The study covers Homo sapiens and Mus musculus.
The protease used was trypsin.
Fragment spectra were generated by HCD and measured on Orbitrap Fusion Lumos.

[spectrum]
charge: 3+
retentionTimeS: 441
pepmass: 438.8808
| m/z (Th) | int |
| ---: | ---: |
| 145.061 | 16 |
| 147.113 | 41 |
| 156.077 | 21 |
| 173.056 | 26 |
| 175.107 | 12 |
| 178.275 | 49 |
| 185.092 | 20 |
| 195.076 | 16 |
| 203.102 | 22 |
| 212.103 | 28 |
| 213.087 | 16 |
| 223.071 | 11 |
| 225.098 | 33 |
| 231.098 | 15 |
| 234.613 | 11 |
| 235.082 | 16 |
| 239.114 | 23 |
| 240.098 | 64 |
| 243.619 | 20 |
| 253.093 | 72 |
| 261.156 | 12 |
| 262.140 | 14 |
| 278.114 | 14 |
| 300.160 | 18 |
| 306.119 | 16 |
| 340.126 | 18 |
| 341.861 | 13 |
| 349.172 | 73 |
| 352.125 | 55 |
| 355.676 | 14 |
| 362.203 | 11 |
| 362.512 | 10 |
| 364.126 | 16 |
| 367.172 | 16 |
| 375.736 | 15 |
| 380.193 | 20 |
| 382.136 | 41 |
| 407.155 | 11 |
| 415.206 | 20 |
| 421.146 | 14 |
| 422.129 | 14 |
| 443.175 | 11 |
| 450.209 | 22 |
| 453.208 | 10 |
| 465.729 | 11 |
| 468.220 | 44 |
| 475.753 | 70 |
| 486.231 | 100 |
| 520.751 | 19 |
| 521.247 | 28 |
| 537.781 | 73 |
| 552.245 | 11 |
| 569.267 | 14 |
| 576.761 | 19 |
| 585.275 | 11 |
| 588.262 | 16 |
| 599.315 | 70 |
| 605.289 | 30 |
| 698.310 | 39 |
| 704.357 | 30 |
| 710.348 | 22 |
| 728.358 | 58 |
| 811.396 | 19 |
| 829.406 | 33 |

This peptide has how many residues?
Length: 11 residues.

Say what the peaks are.
y(1) 147.113
y(2) 262.140
y(3) 349.172
y(4)²⁺ 243.619
y(5) 599.315
y(5)²⁺ 300.160
y(6) 728.358
y(7)²⁺ 415.206
y(8)²⁺ 465.729
b(4) 486.231
b(7) 829.406
y(4)-H2O²⁺ 234.613
y(6)-H2O 710.348
y(6)-H2O²⁺ 355.676
y(9)-H2O²⁺ 520.751
y(9)-NH3²⁺ 521.247
y(10)-NH3²⁺ 585.275
b(2)-H2O 239.114
b(2)-NH3 240.098
b(3)-H2O 367.172
b(4)-H2O 468.220
b(5)-H2O 569.267
b(6)-H2O 698.310
b(7)-H2O 811.396
TT-CO internal 175.107
TT-H2O internal 185.092
TT internal 203.102
TE-H2O internal 213.087
HS internal 225.098
TE internal 231.098
HSD internal 340.126
EIH internal 380.193
IHSD internal 453.208

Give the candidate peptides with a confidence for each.
QQQTTEIHSDK
Estimated confidence: confident

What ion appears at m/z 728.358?
You are looking at y(6) at m/z 728.358, which corresponds to the last 6 residues (EIHSDK), charge 1+.

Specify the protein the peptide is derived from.
Tubulin polyglutamylase TTLL5 (TTLL5, Q6EMB2, Homo sapiens), residues 855 to 865.

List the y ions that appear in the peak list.
y1, y2, y3, y4, y5, y6, y7 and y8.